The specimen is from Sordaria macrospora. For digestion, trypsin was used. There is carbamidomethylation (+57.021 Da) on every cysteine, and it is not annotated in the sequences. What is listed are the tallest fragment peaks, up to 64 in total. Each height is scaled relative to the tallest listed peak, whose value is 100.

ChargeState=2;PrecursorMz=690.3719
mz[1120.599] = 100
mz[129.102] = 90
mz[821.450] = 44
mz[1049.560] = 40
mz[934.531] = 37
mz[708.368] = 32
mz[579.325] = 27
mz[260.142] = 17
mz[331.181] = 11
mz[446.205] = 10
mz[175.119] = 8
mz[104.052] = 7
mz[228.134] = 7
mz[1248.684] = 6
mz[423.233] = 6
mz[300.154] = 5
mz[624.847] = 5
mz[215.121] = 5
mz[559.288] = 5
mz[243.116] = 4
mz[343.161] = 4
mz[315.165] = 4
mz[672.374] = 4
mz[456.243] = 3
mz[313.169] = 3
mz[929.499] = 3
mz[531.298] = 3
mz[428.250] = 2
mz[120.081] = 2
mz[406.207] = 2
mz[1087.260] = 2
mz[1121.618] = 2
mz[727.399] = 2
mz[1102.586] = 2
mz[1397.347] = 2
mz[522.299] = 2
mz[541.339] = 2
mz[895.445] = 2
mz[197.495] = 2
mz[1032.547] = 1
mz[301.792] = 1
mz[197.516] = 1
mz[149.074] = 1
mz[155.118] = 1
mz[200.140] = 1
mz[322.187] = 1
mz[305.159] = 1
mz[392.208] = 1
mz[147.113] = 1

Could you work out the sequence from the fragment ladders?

The precursor at m/z 690.3719 with charge 2+ has a neutral mass of 1378.729 Da.

y ladder from the C-terminus, baseline water + proton = 19.018:
y1 175.119: +156.101 = R
y2 322.187: +147.068 = F
y3 423.233: +101.046 = T
y4 522.299: +99.066 = V
y5 579.325: +57.026 = G
y6 708.368: +129.043 = E
y7 821.450: +113.082 = L/I
y8 934.531: +113.081 = L/I
y9 1049.560: +115.029 = D
y10 1120.599: +71.039 = A
y11 1248.684: +128.085 = K
From: last y ion; to: whole peptide (MH+); difference: 131.05 = M

In the b series, reading runs from the N-terminus and begins at a proton (1.007):
b2 260.142: +259.135 = tentatively K + M, order unknown
b3 331.181: +71.039 = A
b4 446.205: +115.024 = D
b5 559.288: +113.083 = L/I
b6 672.374: +113.086 = L/I

Sequence matched: MKADLLEGVTFR (theoretical mass 1378.728 Da). These steps cannot tell L from I.

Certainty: confident
Explained peaks:
175.12	y1
322.19	y2
423.23	y3
522.30	y4
579.33	y5
708.37	y6
821.45	y7
934.53	y8
1049.56	y9
1120.60	y10
1248.68	y11
624.85	y11++
260.14	b2
331.18	b3
446.21	b4
559.29	b5
672.37	b6
305.16	y2-NH3
406.21	y3-NH3
1032.55	y9-NH3
1102.59	y10-H2O
243.12	b2-NH3
313.17	b3-H2O
392.21	b7-H2O++
531.30	a5
200.14	internal-KA
300.15	internal-ADL
315.17	internal-KAD
428.25	internal-KADL
104.05	imm(M)
120.08	imm(F)